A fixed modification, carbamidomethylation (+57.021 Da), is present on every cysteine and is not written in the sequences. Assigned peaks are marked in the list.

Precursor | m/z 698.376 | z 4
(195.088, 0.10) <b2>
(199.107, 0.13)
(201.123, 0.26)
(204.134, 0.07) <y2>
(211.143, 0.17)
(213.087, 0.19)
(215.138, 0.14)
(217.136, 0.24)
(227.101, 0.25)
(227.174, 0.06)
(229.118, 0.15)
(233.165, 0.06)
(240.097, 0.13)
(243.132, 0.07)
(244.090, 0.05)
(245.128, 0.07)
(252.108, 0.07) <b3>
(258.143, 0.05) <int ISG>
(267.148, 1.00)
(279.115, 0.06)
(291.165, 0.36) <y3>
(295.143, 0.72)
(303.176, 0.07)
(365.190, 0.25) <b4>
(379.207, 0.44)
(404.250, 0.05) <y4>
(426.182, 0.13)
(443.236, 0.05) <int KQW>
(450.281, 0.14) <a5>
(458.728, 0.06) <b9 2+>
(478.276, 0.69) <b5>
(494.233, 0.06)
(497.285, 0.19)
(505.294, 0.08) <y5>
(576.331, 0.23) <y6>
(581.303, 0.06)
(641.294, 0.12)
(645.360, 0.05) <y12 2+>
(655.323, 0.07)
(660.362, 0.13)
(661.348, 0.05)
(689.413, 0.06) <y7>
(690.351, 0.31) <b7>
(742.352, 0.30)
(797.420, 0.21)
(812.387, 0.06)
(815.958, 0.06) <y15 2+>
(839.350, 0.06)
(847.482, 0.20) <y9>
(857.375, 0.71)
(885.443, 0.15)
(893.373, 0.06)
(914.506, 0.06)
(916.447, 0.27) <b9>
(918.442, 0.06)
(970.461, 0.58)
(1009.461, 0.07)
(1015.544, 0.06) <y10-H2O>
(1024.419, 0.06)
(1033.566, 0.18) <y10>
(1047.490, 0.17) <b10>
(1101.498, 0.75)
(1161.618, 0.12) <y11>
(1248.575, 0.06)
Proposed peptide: GHGLIPDPEMLLDLKQWGTLATISGK [0.99]
PTMs: none
Chemical formula: C126H204N32O37S
Theoretical neutral mass: 2789.4786 Da
Cleavages seen: 18 of 25
Measured neutral mass: 2789.475 Da

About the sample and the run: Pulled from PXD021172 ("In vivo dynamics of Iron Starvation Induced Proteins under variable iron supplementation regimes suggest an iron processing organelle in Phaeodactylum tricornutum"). The sample material stems from Phaeodactylum tricornutum. Protease used: trypsin. These spectra were measured on Q Exactive Plus.